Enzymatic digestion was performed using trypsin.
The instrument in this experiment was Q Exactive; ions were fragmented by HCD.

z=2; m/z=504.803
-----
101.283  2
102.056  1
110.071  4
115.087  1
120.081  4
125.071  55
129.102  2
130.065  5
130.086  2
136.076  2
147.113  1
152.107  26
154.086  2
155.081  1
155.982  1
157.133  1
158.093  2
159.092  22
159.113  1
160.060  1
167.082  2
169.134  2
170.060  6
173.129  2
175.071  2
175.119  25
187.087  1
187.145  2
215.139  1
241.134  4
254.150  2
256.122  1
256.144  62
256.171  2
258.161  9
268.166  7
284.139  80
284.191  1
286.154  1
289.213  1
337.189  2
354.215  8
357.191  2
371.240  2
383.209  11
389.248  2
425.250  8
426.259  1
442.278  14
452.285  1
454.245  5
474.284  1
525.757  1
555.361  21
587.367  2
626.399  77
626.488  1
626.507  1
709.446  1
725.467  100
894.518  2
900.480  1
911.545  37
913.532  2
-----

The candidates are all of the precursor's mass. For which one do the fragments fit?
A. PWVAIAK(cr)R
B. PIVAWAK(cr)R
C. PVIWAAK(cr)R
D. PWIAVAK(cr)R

PWVAIAK(cr)R, choice A. Count the b and y ions that match: 10 for A, 4 for B, 4 for C and 6 for D.

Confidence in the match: fairly high
Peak annotations: {"158.093": "y_1-NH3", "159.092": "imm(W)", "175.119": "y_1", "256.144": "a_2", "258.161": "WV-CO internal", "268.166": "AK(cr) internal", "284.139": "b_2", "286.154": "WV internal", "354.215": "y_2-NH3", "357.191": "WVA internal", "371.240": "y_2", "383.209": "b_3", "425.250": "y_3-NH3", "442.278": "y_3", "452.285": "AIAK(cr) internal", "454.245": "b_4", "555.361": "y_4", "626.399": "y_5", "725.467": "y_6", "894.518": "y_7-NH3", "911.545": "y_7"}